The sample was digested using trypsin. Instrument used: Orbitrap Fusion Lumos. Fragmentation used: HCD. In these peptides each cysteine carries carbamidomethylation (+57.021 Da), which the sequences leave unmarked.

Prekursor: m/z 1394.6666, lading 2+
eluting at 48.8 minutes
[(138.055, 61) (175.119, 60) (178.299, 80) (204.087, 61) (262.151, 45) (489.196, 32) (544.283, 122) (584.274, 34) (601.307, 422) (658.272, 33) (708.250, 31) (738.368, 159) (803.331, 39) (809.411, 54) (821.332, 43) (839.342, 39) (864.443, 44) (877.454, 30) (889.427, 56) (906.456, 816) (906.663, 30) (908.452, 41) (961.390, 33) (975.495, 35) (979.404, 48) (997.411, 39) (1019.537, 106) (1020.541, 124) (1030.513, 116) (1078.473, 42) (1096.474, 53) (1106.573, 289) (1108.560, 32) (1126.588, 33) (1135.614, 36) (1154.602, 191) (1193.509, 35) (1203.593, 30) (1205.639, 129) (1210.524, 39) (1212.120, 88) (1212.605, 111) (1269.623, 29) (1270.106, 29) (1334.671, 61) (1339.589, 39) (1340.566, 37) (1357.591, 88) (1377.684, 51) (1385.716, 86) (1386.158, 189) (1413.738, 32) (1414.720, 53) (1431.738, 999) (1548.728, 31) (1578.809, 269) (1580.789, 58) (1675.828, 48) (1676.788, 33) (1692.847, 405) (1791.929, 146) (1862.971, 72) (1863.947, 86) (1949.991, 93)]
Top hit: YSDN[+0.9840]GSTLSAVNFPEVSLPAHGPNASR, 95%
Mods: deamidation on N4 | Intensity explained: 83% | Residues whose order the peaks leave open: Y1-S2, G5-L8, P23-A25
Fragment annotation:
[(138.055, 61)(?) (175.119, 60)(y1) (178.299, 80)(?) (204.087, 61)(?) (262.151, 45)(y2) (489.196, 32)(?) (544.283, 122)(y5) (584.274, 34)(y6-NH3) (601.307, 422)(y6) (658.272, 33)(?) (708.250, 31)(b7-H2O) (738.368, 159)(y7) (803.331, 39)(?) (809.411, 54)(y8) (821.332, 43)(b8-H2O) (839.342, 39)(b8) (864.443, 44)(?) (877.454, 30)(?) (889.427, 56)(y9-NH3) (906.456, 816)(y9) (906.663, 30)(?) (908.452, 41)(?) (961.390, 33)(?) (975.495, 35)(y19 2+) (979.404, 48)(b10-H2O) (997.411, 39)(b10) (1019.537, 106)(y10) (1020.541, 124)(y10 isotope) (1030.513, 116)(?) (1078.473, 42)(b11-H2O) (1096.474, 53)(b11) (1106.573, 289)(y11) (1108.560, 32)(?) (1126.588, 33)(?) (1135.614, 36)(?) (1154.602, 191)(y23 2+) (1193.509, 35)(b12-NH3) (1203.593, 30)(y24-NH3 2+) (1205.639, 129)(y12) (1210.524, 39)(b12) (1212.120, 88)(y24 2+) (1212.605, 111)(?) (1269.623, 29)(y25 2+) (1270.106, 29)(?) (1334.671, 61)(y13) (1339.589, 39)(b13-H2O) (1340.566, 37)(b13-NH3) (1357.591, 88)(b13) (1377.684, 51)(?) (1385.716, 86)(?) (1386.158, 189)(prec-NH3 2+) (1413.738, 32)(y14-H2O) (1414.720, 53)(y14-NH3) (1431.738, 999)(y14) (1548.728, 31)(?) (1578.809, 269)(y15) (1580.789, 58)(?) (1675.828, 48)(y16-NH3) (1676.788, 33)(?) (1692.847, 405)(y16) (1791.929, 146)(y17) (1862.971, 72)(y18) (1863.947, 86)(?) (1949.991, 93)(y19)]